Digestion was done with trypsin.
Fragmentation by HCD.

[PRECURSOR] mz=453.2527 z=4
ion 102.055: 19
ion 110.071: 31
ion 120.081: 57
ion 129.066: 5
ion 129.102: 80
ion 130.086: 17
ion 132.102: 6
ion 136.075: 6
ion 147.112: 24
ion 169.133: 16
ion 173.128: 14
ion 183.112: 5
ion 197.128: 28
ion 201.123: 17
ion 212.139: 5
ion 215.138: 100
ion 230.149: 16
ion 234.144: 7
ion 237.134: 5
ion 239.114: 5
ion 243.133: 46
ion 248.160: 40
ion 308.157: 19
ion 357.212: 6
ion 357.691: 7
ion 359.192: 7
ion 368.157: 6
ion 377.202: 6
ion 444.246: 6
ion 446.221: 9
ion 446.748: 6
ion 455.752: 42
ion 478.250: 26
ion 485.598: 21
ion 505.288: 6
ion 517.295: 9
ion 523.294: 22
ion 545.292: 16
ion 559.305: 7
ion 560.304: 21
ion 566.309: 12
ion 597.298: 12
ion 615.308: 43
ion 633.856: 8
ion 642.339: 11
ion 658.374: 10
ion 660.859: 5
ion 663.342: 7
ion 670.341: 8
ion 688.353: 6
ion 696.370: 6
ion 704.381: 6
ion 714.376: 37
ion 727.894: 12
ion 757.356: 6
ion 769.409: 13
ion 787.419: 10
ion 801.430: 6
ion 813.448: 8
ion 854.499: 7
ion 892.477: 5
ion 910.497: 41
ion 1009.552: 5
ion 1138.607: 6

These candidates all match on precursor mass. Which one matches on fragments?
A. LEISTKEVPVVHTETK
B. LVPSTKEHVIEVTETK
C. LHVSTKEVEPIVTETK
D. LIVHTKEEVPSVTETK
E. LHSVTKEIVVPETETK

The answer is A. Ion matches (b and y): 20 for A, 7 for B, 5 for C, 5 for D and 5 for E.

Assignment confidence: 0.99
Identified fragments: 147.112 y(1) +K, 248.160 y(2) +T, 377.202 y(3) +E, 478.250 y(4) +T, 615.308 y(5) +H, 308.157 y(5)++, 714.376 y(6) +V, 357.691 y(6)++, 813.448 y(7) +V, 910.497 y(8) +P, 455.752 y(8)++, 505.288 y(9)++ +V, 1138.607 y(10) +E, 633.856 y(11)++ +K, 727.894 y(13)++ +ST, 485.598 y(13)+++, 523.294 y(14)+++ +I, 566.309 y(15)+++ +E, 243.133 b(2) +LE, 801.430 b(7), 129.102 y(1)-H2O, 130.086 y(1)-NH3, 230.149 y(2)-H2O, 359.192 y(3)-H2O, 597.298 y(5)-H2O, 696.370 y(6)-H2O, 446.748 y(8)-H2O++, 215.138 a(2), 169.133 internal VP-CO, 173.128 internal IS-CO, 183.112 internal IS-H2O, 197.128 internal VP, 201.123 internal IS, 237.134 internal VH, 239.114 internal HT, 357.212 internal KEV, 368.157 internal HTE, 446.221 internal STKE, 663.342 internal PVVHTE, 102.055 imm E, 110.071 imm H